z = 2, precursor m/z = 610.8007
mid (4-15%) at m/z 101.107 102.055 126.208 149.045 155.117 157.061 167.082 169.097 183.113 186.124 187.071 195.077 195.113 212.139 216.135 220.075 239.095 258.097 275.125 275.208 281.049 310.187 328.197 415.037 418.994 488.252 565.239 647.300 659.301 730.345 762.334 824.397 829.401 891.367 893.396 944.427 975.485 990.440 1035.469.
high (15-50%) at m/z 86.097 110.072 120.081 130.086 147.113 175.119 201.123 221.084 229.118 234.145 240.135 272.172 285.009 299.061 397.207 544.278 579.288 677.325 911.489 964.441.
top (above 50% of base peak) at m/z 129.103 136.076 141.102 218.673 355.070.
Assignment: K(+57.02)AAYADFYSK
Est. probability: 0.65
Competing matches: (+57.02)-KAAYADFYSK (0.20)
Positional isomers that this scan does not fully resolve.
Protein's organism: Drosophila melanogaster
Matched peaks under the best match: 136.076 is imm. Y; 129.103 is y1-H2O; 234.145 is y2; 147.113 is y1; 964.441 is y8; 677.325 is b6; 120.081 is imm. F; 544.278 is y4; 130.086 is y1-NH3; 397.207 is y3; 240.135 is b2-NH3; 893.396 is y7; 824.397 is b7; 730.345 is y6; 216.135 is y2-H2O; 1035.469 is y9; 659.301 is y5; 328.197 is b3; 101.107 is imm. K; 310.187 is b3-H2O

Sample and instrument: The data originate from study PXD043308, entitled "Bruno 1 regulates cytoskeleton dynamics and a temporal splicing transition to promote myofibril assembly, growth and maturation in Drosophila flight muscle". The sample was obtained from Drosophila melanogaster. Experimental condition: material: flight muscle. The digestion used trypsin. The fragmentation method was HCD, and the measurements were made on Q Exactive HF.